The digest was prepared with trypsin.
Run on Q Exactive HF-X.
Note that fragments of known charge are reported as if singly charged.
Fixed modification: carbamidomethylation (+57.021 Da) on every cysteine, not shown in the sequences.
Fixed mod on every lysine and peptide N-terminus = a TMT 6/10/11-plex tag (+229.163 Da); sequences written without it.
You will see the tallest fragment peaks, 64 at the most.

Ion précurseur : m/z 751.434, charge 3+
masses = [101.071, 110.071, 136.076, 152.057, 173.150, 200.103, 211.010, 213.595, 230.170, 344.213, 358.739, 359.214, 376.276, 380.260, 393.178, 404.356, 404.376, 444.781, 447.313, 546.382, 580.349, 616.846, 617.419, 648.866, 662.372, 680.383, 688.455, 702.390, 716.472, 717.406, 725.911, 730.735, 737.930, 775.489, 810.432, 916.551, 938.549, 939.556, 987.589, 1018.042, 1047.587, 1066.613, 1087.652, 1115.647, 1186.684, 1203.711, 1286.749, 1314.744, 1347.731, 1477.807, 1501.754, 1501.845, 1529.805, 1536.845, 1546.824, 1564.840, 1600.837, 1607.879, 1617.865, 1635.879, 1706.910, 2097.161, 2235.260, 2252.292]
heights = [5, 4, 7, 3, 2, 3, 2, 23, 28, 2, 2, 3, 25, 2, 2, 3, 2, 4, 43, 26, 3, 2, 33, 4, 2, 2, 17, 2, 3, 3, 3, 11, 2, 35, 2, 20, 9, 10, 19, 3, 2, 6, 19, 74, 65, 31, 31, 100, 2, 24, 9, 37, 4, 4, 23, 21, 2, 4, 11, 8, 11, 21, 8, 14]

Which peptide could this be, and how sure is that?
EKAEAQAQYSAAVAK
Confidence: 99%

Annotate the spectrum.
101.07: immonium Q; 136.08: immonium Y; 200.10: int AQ; 230.17: whole tag; 358.74: b2^2; 359.21: b1; 376.28: y1; 393.18: int YSAA; 447.31: y2; 546.38: y3; 617.42: y4; 648.87: b8-18^2; 688.46: y5; 716.47: b2; 775.49: y6; 916.55: b4; 938.55: y7; 939.56: y7 isotope; 987.59: b5; 1066.61: y8; 1087.65: a6; 1115.65: b6; 1186.68: b7; 1286.75: a8; 1314.74: b8; 1477.81: b9; 1536.85: a10; 1546.82: b10-18; 1564.84: b10; 1607.88: a11; 1617.87: b11-18; 1635.88: b11; 1706.91: b12; 2252.29: precursor

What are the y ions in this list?
y1, y2, y3, y4, y5, y6, y7 and y8.